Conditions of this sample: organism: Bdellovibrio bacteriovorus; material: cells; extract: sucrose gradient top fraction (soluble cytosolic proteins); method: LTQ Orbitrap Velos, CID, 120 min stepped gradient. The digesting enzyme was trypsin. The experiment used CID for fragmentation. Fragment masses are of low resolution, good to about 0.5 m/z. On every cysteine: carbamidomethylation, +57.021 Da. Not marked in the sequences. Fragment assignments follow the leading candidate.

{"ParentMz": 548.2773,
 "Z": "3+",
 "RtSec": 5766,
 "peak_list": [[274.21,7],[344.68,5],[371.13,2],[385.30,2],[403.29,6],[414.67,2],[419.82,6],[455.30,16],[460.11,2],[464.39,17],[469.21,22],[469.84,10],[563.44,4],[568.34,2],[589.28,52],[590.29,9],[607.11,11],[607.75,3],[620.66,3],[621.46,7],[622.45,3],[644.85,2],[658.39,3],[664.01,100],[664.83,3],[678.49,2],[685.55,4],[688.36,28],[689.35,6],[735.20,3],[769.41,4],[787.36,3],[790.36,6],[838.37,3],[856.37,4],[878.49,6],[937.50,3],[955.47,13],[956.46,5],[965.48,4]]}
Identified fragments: 274.21 -> y2 | 344.68 -> y6(2+) | 403.29 -> y3 | 469.21 -> b10-H2O(2+) | 563.44 -> b12(2+) | 589.28 -> y5 | 590.29 -> y5 iso1 | 688.36 -> y6 | 689.35 -> y6 iso1 | 787.36 -> y7 | 838.37 -> b9-H2O | 856.37 -> b9 | 937.50 -> b10-H2O | 955.47 -> b10 | 956.46 -> b10 iso1
Best candidate: AGEHGLGFSVVADEVR [99%]
Calculated mass: 1641.8111 Da
Mass error: -0.6 ppm
Bond coverage: 6 of 15
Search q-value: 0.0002
Stretches of unproven order: A1-S9, V15-R16